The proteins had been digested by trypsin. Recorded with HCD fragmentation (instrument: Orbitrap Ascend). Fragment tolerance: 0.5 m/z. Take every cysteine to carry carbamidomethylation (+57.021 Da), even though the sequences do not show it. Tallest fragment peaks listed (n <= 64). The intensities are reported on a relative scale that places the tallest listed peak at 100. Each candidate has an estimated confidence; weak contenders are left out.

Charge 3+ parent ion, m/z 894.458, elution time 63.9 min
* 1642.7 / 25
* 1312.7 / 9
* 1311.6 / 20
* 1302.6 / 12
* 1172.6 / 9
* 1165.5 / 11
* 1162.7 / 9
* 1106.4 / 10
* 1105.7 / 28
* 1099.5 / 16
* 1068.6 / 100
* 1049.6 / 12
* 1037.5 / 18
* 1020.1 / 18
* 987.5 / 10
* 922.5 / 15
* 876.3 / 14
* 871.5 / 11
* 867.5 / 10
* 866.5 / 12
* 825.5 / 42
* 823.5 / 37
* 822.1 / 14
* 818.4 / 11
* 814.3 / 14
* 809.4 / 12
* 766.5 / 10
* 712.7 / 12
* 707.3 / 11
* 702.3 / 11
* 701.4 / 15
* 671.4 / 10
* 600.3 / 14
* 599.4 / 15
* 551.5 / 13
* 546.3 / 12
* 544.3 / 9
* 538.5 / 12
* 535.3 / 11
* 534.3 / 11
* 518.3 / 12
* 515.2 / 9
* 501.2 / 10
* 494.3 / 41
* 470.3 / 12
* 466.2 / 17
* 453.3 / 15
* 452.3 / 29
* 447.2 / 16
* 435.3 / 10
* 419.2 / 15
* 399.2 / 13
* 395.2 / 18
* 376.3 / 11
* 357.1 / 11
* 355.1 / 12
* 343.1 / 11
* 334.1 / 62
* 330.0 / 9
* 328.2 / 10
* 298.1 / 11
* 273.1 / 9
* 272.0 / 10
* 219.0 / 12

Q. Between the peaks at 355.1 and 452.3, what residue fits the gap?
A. The peaks are 97.2 apart, matching proline (P) with residue mass 97.1.

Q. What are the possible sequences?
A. AFDLVPPEAVPEQK[Label:13C(6)15N(2)]DPDPEFPTVK[Label:13C(6)15N(2)]
Confidence: 0.99
Alternative assignments: none in contention

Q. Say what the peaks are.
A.
355.1: y3
452.3: y4
599.4: y5
825.5: y7
1037.5: y9
1642.7: y14
1020.1: y18^2+
1068.6: y19^2+
712.7: y19^3+
219.0: b2
334.1: b3
447.2: b4
546.3: b5
419.2: a4
518.3: a5
435.3: y4-17 or b8^2+
822.1: y14^2+ or y22^3+
871.5: y15^2+ or b16^2+
922.5: b9-18 or y8-18

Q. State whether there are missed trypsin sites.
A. Zero missed sites.

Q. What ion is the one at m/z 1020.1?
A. m/z 1020.1 = y18^2+; the last 18 residues (PEAVPEQKDPDPEFPTVK), charge 2+.

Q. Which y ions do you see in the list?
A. y3, y4, y5, y7, y9, y14, y18 and y19.